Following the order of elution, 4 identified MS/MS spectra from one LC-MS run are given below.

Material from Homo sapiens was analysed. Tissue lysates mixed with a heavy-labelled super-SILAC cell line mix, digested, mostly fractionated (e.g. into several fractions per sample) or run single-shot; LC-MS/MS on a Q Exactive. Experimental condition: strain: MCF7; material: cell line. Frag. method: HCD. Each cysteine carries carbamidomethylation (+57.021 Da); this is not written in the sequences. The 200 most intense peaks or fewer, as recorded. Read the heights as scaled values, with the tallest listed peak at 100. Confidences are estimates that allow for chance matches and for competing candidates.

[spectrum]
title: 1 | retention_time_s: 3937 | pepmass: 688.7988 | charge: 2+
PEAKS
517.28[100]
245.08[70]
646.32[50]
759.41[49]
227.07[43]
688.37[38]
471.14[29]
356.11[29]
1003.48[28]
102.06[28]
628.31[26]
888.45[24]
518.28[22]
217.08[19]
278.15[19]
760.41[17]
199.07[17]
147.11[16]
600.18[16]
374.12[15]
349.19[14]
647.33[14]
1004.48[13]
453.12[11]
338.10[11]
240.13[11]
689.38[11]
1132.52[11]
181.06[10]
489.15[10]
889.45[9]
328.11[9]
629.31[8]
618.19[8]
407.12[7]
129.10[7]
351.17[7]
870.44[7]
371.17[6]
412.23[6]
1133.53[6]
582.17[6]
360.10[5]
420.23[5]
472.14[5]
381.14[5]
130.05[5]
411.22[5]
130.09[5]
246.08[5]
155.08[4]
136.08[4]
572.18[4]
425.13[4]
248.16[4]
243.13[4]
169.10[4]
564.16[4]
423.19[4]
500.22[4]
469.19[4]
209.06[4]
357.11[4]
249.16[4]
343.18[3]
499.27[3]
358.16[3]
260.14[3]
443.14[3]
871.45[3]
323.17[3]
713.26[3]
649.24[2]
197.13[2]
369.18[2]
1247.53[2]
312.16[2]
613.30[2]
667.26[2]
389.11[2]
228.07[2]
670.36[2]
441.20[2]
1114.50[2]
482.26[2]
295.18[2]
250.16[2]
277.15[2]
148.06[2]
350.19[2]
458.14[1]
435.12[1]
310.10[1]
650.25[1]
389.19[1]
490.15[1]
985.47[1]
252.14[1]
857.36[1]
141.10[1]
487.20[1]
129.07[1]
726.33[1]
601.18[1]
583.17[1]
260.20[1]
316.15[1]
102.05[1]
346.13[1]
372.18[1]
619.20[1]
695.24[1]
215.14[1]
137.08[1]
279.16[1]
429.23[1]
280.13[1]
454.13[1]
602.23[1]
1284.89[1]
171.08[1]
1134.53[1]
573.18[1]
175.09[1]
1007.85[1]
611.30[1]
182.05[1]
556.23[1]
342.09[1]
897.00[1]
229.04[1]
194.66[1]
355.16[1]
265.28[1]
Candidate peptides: {"EDEDEIEPAAMK": "99%"}
PTMs: none; Precursor error: +1.2 ppm; Matched intensity: 75%; Species: Homo sapiens
Fragment annotation: y1 +K (147.11) | y2 +M (278.15) | y3 +A (349.19) | y4 +A (420.23) | y5 +P (517.28) | y6 +E (646.32) | y7 +I (759.41) | y8 +E (888.45) | y9 +D (1003.48) | y10 +E (1132.52) | b2 +ED (245.08) | b3 +E (374.12) | b4 +D (489.15) | b5 +E (618.19) | y1-H2O (129.10) | y1-NH3 (130.09) | y2-H2O (260.14) | y6-H2O (628.31) | y8-H2O (870.44) | y9-H2O (985.47) | b2-H2O (227.07) | b3-H2O (356.11) | b4-H2O (471.14) | b5-H2O (600.18) | b6-H2O (713.26) | a1 (102.06) | a2 (217.08) | a3 (346.13) | PA-CO internal (141.10) | PA internal (169.10) | EI-CO internal (215.14) | PAA internal (240.13) | EI internal (243.13) | DED-H2O internal (342.09) | DEI internal (358.16) | DED internal (360.10) | EPAA internal (369.18) | PAAM internal (371.17) | EIE internal (372.18) | IEPA internal (411.22) | EDEI internal (487.20) | b2-H2O M+1 (228.07) | b2 M+1 (246.08) | y2 M+1 (279.16) | y3 M+1 (350.19) | b3-H2O M+1 (357.11) | b4-H2O M+1 (472.14) | b4 M+1 (490.15) | y5 M+1 (518.28) | b5-H2O M+1 (601.18) | y6-H2O M+1 (629.31) | y6 M+1 (647.33) | y7 M+1 (760.41) | y8-H2O M+1 (871.45) | y8 M+1 (889.45) | y9 M+1 (1004.48) | y10 M+1 (1133.53) | y10 M+2 (1134.53)

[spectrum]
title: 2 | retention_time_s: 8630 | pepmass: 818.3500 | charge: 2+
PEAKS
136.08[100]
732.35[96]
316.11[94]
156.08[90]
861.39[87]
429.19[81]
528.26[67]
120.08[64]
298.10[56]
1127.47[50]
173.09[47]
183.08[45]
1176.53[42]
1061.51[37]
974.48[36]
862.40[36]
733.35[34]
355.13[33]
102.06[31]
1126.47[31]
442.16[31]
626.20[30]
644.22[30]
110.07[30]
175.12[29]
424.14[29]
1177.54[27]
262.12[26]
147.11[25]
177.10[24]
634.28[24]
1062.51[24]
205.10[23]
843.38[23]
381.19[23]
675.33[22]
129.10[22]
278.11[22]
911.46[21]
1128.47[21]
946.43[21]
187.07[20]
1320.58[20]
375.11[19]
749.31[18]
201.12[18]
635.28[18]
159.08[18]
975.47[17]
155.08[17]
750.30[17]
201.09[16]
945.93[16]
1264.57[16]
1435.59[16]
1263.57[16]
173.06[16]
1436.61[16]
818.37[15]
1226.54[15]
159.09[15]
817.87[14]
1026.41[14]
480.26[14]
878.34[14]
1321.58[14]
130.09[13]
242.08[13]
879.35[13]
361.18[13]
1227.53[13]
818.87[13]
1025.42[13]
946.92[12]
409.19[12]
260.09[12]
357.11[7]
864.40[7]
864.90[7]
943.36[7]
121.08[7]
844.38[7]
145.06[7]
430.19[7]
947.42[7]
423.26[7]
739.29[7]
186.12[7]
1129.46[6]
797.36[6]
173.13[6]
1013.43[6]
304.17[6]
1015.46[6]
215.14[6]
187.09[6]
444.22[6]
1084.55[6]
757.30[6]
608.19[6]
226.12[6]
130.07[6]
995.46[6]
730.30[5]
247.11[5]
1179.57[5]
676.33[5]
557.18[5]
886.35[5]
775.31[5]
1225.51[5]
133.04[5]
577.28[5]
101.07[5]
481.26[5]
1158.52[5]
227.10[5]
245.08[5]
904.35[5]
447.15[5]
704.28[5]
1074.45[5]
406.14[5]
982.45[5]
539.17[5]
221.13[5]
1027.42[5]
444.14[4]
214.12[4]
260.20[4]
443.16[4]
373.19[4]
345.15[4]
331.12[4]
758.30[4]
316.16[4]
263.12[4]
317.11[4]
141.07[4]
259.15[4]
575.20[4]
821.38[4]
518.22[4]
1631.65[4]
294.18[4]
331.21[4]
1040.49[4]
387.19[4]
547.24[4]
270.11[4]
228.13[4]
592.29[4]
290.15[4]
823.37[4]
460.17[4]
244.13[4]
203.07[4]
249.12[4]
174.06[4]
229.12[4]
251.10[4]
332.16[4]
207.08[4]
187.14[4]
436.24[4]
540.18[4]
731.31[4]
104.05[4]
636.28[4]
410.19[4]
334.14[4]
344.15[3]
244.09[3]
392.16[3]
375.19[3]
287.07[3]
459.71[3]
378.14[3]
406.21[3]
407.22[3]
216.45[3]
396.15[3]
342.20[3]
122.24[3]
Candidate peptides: {"EADGSDSLEGFVLCH": "99%"}
PTMs: only the fixed ones; Precursor error: -1.7 ppm; Matched intensity: 56%
Fragment annotation: y1 +H (156.08) | y2 +C (316.11) | y3 +L (429.19) | y4 +V (528.26) | y5 +F (675.33) | y6 +G (732.35) | y7 +E (861.39) | y8 +L (974.48) | y9 +S (1061.51) | y10 +D (1176.53) | y11 +S (1263.57) | b2 +EA (201.09) | b5 +DGS (460.17) | b6 +D (575.20) | b8 +SL (775.31) | b9 +E (904.35) | y7-H2O (843.38) | y10-H2O (1158.52) | b2-H2O (183.08) | b3-H2O (298.10) | b4-H2O (355.13) | b5-H2O (442.16) | b6-H2O (557.18) | b7-H2O (644.22) | b8-H2O (757.30) | b10-H2O (943.36) | a1 (102.06) | a2 (173.09) | GS internal (145.06) | AD-CO internal (159.08) | DG internal (173.06) | SL-CO internal (173.13) | GF-CO internal (177.10) | AD internal (187.07) | SL internal (201.12) | SD internal (203.07) | GF internal (205.10) | DGS-H2O internal (242.08) | ADG internal (244.09) | DGS internal (260.09) | GFV internal (304.17) | ADGS internal (331.12) | EGF internal (334.14) | VLC internal (373.19) | DGSD internal (375.11) | Imm-H (110.07) | Imm-F (120.08) | Imm-C(cam) (133.04) | Imm-F M+1 (121.08) | DG internal M+1 (174.06) | y2 M+1 (317.11) | y3 M+1 (430.19) | b5-H2O M+1 (443.16) | y5 M+1 (676.33) | y6 M+1 (733.35) | b8-H2O M+1 (758.30) | y7-H2O M+1 (844.38) | y7 M+1 (862.40) | y8 M+1 (975.47) | y9 M+1 (1062.51) | y10 M+1 (1177.54) | y11 M+1 (1264.57)

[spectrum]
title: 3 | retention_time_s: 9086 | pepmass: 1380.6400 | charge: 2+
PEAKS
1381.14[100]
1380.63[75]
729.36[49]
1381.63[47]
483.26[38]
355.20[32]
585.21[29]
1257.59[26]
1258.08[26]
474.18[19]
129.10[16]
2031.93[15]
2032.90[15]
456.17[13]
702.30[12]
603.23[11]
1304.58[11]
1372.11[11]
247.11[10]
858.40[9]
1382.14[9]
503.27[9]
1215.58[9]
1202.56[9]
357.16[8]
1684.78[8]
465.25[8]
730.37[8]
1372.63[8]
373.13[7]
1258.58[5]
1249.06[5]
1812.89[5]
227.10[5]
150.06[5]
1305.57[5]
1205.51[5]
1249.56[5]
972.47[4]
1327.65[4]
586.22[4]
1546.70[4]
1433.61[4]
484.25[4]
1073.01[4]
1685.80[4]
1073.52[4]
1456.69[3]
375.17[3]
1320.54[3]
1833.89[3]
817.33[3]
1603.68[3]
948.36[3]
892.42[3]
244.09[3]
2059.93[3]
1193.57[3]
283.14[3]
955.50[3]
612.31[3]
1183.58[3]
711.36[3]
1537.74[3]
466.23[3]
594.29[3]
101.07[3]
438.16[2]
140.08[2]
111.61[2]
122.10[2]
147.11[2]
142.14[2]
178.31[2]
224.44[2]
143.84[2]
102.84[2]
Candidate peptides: {"[Acetyl]-SQDTEVDMKEVELNELEPEKQPM": "99%"}
PTMs: acetylation on the N-terminus; Precursor error: +5.0 ppm; Matched intensity: 82%; Species: Homo sapiens
Fragment annotation: y1 +M (150.06) | y2 +P (247.11) | y3 +Q (375.17) | y4 +K (503.27) | y6 +PE (729.36) | y7 +E (858.40) | y11 (1327.65) | y12 +E (1456.69) | y14 +EV (1684.78) | y15 +K (1812.89) | y16^2+ +M (972.47) | b3 +[Acetyl]-SQD (373.13) | b4 +T (474.18) | b5 +E (603.23) | b6 +V (702.30) | b7 +D (817.33) | b8 +M (948.36) | b10 +KE (1205.51) | b11 +V (1304.58) | b12 +E (1433.61) | b13 +L (1546.70) | b17 (2031.93) | b20^2+ +PEK (1193.57) | b21^2+ +Q (1257.59) | y3-H2O (357.16) | y6-H2O (711.36) | y13-H2O (1537.74) | b4-H2O (456.17) | b5-H2O (585.21) | b21-NH3^2+ (1249.06) | parent-NH3^2+ (1372.11) | parent^2+ (1380.63) | EP internal (227.10) | QD internal (244.09) | PEK internal (355.20) | PEKQ internal (483.26) | Imm-Q (101.07) | b5-H2O M+1 (586.22) | b21-NH3^2+ M+1 (1249.56) | b21^2+ M+1 (1258.08) | b21^2+ M+2 (1258.58) | parent^2+ M+1 (1381.14) | parent^2+ M+2 (1381.63) | parent^2+ M+3 (1382.14)

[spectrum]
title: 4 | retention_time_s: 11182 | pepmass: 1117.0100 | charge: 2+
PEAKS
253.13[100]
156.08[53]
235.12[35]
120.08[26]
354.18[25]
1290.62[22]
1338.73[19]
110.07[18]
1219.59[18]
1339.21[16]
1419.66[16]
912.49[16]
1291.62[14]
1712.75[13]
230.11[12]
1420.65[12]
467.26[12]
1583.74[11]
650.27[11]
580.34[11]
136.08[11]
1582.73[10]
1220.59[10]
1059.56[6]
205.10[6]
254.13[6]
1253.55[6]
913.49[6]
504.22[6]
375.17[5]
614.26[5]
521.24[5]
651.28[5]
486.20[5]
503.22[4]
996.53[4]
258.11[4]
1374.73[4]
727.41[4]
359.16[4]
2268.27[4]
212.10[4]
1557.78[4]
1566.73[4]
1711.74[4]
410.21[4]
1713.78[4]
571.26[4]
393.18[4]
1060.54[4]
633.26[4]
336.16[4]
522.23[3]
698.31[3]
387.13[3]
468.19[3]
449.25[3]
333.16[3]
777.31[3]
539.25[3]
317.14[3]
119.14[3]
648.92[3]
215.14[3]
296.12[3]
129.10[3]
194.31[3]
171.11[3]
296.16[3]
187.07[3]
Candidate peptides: {"FGSTQEYEACFGQFILTPH picked at isotope +1": "90%"}
PTMs: only the fixed ones; Matched intensity: 81%; Species: Homo sapiens
Fragment annotation: y1 +H (156.08) | y2 +P (253.13) | y3 +T (354.18) | y4 +L (467.26) | y5 +I (580.34) | y6 +F (727.41) | y8 +GQ (912.49) | y9 +F (1059.56) | y10 +C (1219.59) | y11 +A (1290.62) | y12 +E (1419.66) | y13 +Y (1582.73) | y14 +E (1711.74) | b2 +FG (205.10) | b4 +ST (393.18) | b5 +Q (521.24) | b6 +E (650.27) | y2-H2O (235.12) | y3-H2O (336.16) | y4-H2O (449.25) | b4-H2O (375.17) | b5-H2O (503.22) | b6-NH3 (633.26) | TQ-H2O internal (212.10) | LT internal (215.14) | TQ internal (230.11) | QE internal (258.11) | STQ internal (317.14) | FGQ internal (333.16) | TQE internal (359.16) | Imm-H (110.07) | Imm-F (120.08) | Imm-Y (136.08) | y2 M+1 (254.13) | b5-H2O M+1 (504.22) | b6 M+1 (651.28) | y8 M+1 (913.49) | y10 M+1 (1220.59) | y11 M+1 (1291.62) | y12 M+1 (1420.65) | y13 M+1 (1583.74) | y14 M+1 (1712.75)